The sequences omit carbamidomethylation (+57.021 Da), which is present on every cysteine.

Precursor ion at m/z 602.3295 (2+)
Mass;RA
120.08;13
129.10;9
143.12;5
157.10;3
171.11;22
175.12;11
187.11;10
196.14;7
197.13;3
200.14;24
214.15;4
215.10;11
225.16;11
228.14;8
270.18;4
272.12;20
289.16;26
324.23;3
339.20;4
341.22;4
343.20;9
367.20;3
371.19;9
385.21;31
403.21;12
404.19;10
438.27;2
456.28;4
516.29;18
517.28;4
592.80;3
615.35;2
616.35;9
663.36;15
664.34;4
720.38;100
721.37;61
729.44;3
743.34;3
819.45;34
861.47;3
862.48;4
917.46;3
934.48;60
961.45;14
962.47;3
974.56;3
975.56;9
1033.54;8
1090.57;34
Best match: IGVDVGFINGGR (confidence 99%)
Elemental formula: C53H86N16O16 | Error: +3.1 ppm | Protein: DUF992 domain-containing protein (BruAb1_0727, Q57E32) | Protein's organism: Brucella abortus | Residues whose order the peaks leave open: none
What each peak is: 120.08 [F immonium]; 129.10 [int. GV-CO]; 143.12 [a2]; 157.10 [int. GV]; 171.11 [b2]; 175.12 [y1]; 187.11 [int. VD-CO]; 200.14 [int. IN-CO]; 215.10 [int. VD]; 228.14 [int. IN]; 270.18 [b3]; 272.12 [int. GVD]; 289.16 [y3]; 367.20 [b4-H2O]; 371.19 [int. GVDV]; 385.21 [b4]; 403.21 [y4]; 516.29 [y5]; 517.28 [y10²⁺]; 663.36 [y6]; 720.38 [y7]; 819.45 [y8]; 934.48 [y9]; 1033.54 [y10]; 1090.57 [y11]

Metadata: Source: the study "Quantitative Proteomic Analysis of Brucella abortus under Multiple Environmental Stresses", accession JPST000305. Species: Brucella abortus. Recorded for this sample: strain: 104-M; material: cells. The peptides result from digestion with trypsin. The data come from Q Exactive.